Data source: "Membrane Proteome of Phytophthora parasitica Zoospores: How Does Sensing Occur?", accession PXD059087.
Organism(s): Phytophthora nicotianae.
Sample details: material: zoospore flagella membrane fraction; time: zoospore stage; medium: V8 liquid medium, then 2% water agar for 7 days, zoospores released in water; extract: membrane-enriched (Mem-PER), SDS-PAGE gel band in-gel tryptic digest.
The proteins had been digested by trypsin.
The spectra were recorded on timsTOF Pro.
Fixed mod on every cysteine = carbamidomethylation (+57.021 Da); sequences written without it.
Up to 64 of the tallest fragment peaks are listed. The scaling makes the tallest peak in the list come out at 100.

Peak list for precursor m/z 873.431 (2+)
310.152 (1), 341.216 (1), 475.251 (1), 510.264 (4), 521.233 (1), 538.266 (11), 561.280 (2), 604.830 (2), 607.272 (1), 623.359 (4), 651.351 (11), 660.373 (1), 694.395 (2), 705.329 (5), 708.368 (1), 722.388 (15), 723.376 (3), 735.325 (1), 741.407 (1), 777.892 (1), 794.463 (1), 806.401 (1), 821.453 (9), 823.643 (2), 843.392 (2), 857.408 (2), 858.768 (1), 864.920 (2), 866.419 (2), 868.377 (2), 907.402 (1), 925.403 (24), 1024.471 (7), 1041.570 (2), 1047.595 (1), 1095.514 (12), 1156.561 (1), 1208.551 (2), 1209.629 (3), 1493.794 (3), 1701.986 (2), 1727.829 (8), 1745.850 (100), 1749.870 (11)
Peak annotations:
* 310.152 = int. H[Oxidation]GV
* 538.266 = b5
* 623.359 = a6
* 651.351 = b6
* 694.395 = a7
* 705.329 = y7
* 722.388 = b7
* 821.453 = b8
* 864.920 = prec-NH3++
* 868.377 = y8
* 907.402 = y9-H2O
* 925.403 = y9
* 1024.471 = y10
* 1095.514 = y11
* 1745.850 = prec
First choice: LDH[Oxidation]GVLAVGYGSDNGQK [35%]
Neutral mass: 1744.847 Da